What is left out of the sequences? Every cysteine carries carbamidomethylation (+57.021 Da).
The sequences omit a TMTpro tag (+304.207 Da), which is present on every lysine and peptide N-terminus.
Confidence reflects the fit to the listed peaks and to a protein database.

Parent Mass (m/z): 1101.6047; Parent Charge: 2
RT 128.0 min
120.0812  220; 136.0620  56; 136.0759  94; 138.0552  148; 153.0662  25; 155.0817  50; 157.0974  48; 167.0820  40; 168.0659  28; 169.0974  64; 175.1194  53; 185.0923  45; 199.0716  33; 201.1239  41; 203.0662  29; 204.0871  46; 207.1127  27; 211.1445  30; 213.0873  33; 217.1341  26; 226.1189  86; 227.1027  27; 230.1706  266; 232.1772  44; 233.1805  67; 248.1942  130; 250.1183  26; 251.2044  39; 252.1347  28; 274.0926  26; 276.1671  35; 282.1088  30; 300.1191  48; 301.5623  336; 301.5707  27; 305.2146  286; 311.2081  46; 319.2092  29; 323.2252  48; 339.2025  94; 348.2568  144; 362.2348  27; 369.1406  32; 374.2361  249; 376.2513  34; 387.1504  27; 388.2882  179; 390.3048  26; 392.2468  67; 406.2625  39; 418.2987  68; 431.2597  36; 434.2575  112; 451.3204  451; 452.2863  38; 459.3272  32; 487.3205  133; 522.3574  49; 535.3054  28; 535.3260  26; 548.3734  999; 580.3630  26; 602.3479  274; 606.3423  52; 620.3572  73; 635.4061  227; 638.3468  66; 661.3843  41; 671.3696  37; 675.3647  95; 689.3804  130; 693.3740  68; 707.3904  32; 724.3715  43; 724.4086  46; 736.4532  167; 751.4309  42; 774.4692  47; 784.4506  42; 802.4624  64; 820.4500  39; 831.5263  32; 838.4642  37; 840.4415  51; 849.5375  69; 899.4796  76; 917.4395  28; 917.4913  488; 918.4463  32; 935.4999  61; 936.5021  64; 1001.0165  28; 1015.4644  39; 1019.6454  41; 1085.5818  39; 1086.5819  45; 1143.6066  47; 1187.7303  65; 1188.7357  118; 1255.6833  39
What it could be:
* SLDS(ph)LDPAGLLTSPK: 0.80
* S(ph)LDSLDPAGLLTSPK: 0.20
Positional isomers that this scan does not fully resolve.
Protein: Disks large-associated protein 1 (Dlgap1, Q9D415) | Position in protein: 425-439 | Taxon: Mus musculus | Neutral mass: 2201.195 Da
Peak identities for the leading candidate: y1 at 451.3204, y2 at 548.3734, y3 at 635.4061, y4 at 736.4532, y5 at 849.5375, y7 at 1019.6454, y9 at 1187.7303, b1 at 392.2468, b3 at 620.3572, b6 at 1015.4644, y5-H2O at 831.5263, y13-H2O 2+ at 840.4415, b2-H2O at 487.3205, b3-H2O at 602.3479, b4-H3PO4 at 689.3804, b5-H3PO4 at 802.4624, b6-H3PO4 at 917.4913, b8-H3PO4 at 1085.5818, b10-H3PO4 at 1255.6833, int. PAG at 226.1189, int. PAGL at 339.2025, int. PAGLL at 452.2863, cleaved tag at 305.2146, b8-H3PO4 M+1 at 1086.5819

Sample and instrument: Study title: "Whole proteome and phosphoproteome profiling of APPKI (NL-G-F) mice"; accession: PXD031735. Biological source: Mus musculus. Experimental condition: material: brain. Digestion of the proteins employed trypsin. Mass spectrometer Q Exactive HF, fragmentation HCD.